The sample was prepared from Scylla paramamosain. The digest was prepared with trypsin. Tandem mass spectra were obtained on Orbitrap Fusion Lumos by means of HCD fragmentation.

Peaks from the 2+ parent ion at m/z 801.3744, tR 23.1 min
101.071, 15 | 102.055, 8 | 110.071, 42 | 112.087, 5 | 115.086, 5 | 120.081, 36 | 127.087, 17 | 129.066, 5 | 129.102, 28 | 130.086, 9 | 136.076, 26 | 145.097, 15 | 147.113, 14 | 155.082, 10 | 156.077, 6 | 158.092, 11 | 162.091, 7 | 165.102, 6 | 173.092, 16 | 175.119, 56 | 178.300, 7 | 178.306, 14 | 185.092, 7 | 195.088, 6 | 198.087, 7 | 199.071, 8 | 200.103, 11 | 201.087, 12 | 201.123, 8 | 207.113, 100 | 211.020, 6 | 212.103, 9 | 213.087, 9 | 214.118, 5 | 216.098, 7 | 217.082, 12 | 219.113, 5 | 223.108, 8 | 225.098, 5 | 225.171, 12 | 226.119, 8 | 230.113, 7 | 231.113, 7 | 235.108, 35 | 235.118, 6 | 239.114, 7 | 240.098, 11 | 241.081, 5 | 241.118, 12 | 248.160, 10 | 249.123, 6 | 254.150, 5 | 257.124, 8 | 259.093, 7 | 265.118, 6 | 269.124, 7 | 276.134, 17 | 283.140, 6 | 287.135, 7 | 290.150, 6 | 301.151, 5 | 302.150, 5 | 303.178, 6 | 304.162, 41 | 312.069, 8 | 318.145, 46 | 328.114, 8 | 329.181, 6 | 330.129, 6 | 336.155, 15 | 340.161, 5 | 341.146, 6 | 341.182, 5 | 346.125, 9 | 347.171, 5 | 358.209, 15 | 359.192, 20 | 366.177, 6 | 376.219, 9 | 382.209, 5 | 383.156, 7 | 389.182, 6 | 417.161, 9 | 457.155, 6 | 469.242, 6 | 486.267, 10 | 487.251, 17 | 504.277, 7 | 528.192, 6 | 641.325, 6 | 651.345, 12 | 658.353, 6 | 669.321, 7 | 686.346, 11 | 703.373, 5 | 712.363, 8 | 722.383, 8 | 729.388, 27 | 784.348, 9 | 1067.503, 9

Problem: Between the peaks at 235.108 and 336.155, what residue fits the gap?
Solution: The step is 101.047; threonine (T) has residue mass 101.048 and matches it.

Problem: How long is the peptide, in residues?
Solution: A total of 14 residues.

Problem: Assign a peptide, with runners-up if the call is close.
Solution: SFTAQSEEAFQQTK (99%)

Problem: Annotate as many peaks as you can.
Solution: a2 207.113 | b3-H2O 318.145 | imm(F) 120.081 | b2 235.108 | y1-H2O 129.102 | y3-NH3 359.192 | y4-NH3 487.251 | imm(Q) 101.071 | y3-H2O 358.209 | b3 336.155 | y1 147.113 | y5 651.345 | y4-H2O 486.267 | y2 248.160 | y9 1067.503 | y3 376.219 | internal SEE 346.125 | internal SEEA 417.161 | y1-NH3 130.086 | y6 722.383 | imm(E) 102.055 | internal SEE-H2O 328.114 | internal AQS 287.135 | y4 504.277 | internal AQS-H2O 269.124 | internal EEA 330.129 | internal TAQ-H2O 283.140 | b4-H2O 389.182 | internal AFQ 347.171 | internal TAQ 301.151

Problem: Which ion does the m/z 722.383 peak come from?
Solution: m/z 722.383 corresponds to y6, i.e. the last 6 residues (AFQQTK), charge 1+.

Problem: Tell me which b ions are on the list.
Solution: b2 and b3.

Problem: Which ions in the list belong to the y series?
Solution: y1, y2, y3, y4, y5, y6 and y9.